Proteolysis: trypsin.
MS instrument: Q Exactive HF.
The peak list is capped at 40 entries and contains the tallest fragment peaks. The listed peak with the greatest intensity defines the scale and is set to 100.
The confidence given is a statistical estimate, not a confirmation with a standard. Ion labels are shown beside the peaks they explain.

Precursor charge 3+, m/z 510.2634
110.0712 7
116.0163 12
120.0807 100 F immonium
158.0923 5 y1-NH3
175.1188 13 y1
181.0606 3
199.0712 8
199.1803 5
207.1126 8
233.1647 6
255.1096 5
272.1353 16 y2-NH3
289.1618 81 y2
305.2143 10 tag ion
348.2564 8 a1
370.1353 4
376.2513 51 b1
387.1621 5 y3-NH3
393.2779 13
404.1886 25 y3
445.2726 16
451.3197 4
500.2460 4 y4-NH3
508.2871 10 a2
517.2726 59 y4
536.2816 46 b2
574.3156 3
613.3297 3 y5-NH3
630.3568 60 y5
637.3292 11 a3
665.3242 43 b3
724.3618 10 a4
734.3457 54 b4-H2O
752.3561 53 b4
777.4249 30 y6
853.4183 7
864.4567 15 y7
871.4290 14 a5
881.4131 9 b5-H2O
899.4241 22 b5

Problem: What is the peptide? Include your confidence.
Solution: [TMTpro]-AC[Carbamidomethyl]ESFLLDNR [near certain, 99%]

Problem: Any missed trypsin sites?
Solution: None present.

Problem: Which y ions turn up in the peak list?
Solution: y1, y2, y3, y4, y5, y6 and y7.